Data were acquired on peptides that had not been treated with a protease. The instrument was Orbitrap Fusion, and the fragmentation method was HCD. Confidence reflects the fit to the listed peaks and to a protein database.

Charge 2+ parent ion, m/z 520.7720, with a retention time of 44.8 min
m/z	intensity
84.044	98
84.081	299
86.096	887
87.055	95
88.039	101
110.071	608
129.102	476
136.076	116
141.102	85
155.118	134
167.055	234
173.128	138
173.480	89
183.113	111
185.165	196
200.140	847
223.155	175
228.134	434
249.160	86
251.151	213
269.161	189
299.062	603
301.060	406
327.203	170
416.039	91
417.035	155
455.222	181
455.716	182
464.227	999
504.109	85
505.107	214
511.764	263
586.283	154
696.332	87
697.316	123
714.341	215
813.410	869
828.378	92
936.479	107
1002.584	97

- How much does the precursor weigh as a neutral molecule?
  1039.529 Da, from (m/z − 1.00728) × 2.

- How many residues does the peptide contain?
  Its length is 9 residues.

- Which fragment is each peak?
  * 84.044 = imm. E-H2O
* 86.096 = imm. L/I
* 87.055 = a1+
* 110.071 = imm. H
* 200.140 = a2+
* 228.134 = b2+
* 251.151 = y2-H2O+
* 269.161 = y2+
* 327.203 = b3+
* 455.222 = b8++
* 511.764 = p-H2O++
* 586.283 = y5+
* 696.332 = y6-H2O+
* 697.316 = y6-NH3+
* 714.341 = y6+
* 813.410 = y7+

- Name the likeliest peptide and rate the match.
    NIVQSTEHL (prob. 99%)

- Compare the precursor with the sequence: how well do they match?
  We calculate m/z 520.7722, so the error is -0.4 ppm.

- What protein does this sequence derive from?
  ATPase family AAA domain-containing protein 2 (ATAD2, Q6PL18), residues 137 to 145.